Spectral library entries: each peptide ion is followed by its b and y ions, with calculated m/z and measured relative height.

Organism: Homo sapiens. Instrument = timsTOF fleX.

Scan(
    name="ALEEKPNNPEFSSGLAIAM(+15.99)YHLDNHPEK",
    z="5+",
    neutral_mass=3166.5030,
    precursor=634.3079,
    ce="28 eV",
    mz_values=[443.214, 495.244, 510.267, 561.775, 571.309, 624.310, 650.293, 685.812, 742.354, 750.852, 777.872, 782.404, 852.421, 862.925, 896.447, 899.455, 906.441, 949.957, 1088.012, 1122.543, 1269.611, 1500.697],
    intensity_values=[37, 67, 32, 44, 44, 25, 35, 100, 44, 36, 71, 15, 28, 28, 11, 32, 71, 32, 46, 15, 5, 25],
    ion=["b4", "y8(2+)", "y4", "b10(2+)", "b5", "y5", "y10(2+)", "y11(2+)", "y12(2+)", "b14(2+)", "y13(2+)", "b7", "y7", "y15(2+)", "b8", "b17(2+)", "y16(2+)", "y17(2+)", "y19(2+)", "b10", "b11", "b14"]
)

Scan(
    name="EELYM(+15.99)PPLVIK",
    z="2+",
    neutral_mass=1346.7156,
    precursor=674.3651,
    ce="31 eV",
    mz_values=[359.265, 372.177, 535.240, 569.402, 666.455, 682.275, 779.328, 813.490, 976.554, 1089.638, 1201.617],
    intensity_values=[39, 52, 24, 54, 100, 70, 13, 42, 80, 24, 42],
    ion=["y3", "b3", "b4", "y5", "y6", "b5", "b6", "y7", "y8", "y9", "b10"]
)

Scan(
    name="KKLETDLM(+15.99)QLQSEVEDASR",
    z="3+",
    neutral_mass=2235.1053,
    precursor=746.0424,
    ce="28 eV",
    mz_values=[448.215, 510.733, 552.292, 577.258, 672.863, 676.326, 715.398, 716.379, 892.401, 1020.459],
    intensity_values=[80, 71, 87, 79, 100, 36, 12, 86, 23, 46],
    ion=["y4", "y9(2+)", "b9(2+)", "y5", "b11(2+)", "y6", "b6", "b12(2+)", "y8", "y9"]
)

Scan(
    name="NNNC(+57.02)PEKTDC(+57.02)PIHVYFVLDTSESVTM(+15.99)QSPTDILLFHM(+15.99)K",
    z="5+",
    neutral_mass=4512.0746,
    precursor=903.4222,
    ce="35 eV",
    mz_values=[431.207, 459.267, 503.167, 578.276, 659.347, 691.360, 723.376, 790.833, 796.894, 804.444, 847.418, 896.952, 917.528, 940.468, 995.433, 1004.990, 1032.555, 1044.967, 1048.506, 1073.432, 1099.029, 1101.509, 1133.602, 1156.543, 1159.022, 1209.546, 1213.085, 1230.655, 1253.062, 1317.687, 1361.100, 1461.158],
    intensity_values=[37, 80, 42, 59, 53, 42, 54, 58, 58, 33, 66, 68, 47, 100, 71, 56, 53, 32, 37, 41, 61, 52, 20, 39, 38, 26, 42, 37, 26, 8, 65, 7],
    ion=["y3", "y7(2+)", "b4", "y4", "y11(2+)", "y5", "y12(2+)", "b13(2+)", "y13(2+)", "y6", "y14(2+)", "y15(2+)", "y7", "y16(2+)", "b16(2+)", "y17(2+)", "y8", "b17(2+)", "y18(2+)", "b9", "y19(2+)", "b18(2+)", "y9", "y20(2+)", "b19(2+)", "b20(2+)", "y21(2+)", "y10", "b21(2+)", "y11", "b23(2+)", "b25(2+)"]
)

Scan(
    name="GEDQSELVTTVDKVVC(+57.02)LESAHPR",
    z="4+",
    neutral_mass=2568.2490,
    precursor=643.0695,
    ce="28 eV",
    mz_values=[409.231, 567.300, 648.348, 696.342, 759.316, 805.920, 809.426, 856.443, 905.978, 959.432, 1070.557],
    intensity_values=[62, 44, 84, 85, 26, 39, 50, 90, 100, 61, 36],
    ion=["y3", "y5", "y11(2+)", "y6", "b7", "y14(2+)", "y7", "y15(2+)", "y16(2+)", "b9", "y19(2+)"]
)

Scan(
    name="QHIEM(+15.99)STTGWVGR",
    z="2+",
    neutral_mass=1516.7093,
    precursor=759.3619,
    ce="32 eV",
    mz_values=[379.209, 517.288, 574.310, 675.357, 843.367, 863.437, 1010.472, 1139.515, 1252.599],
    intensity_values=[90, 64, 100, 19, 29, 39, 91, 77, 33],
    ion=["b3", "y4", "y5", "y6", "b7", "y8", "y9", "y10", "y11"]
)

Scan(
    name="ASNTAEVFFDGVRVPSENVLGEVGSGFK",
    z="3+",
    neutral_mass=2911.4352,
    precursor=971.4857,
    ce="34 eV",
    mz_values=[445.204, 574.247, 673.315, 697.839, 710.359, 723.367, 747.373, 780.389, 820.384, 837.944, 893.473, 915.989, 967.452, 973.503, 1047.037, 1082.479, 1120.571, 1160.066, 1170.105, 1234.626, 1235.627, 1238.569, 1270.145],
    intensity_values=[29, 32, 42, 70, 100, 44, 100, 53, 88, 16, 66, 84, 59, 53, 60, 69, 92, 63, 85, 66, 58, 70, 15],
    ion=["b5", "b6", "b7", "b13(2+)", "y14(2+)", "y7", "b14(2+)", "y8", "b8", "y16(2+)", "y9", "y18(2+)", "b9", "y19(2+)", "y20(2+)", "b10", "y21(2+)", "b22(2+)", "y22(2+)", "y23(2+)", "y12", "b12", "y24(2+)"]
)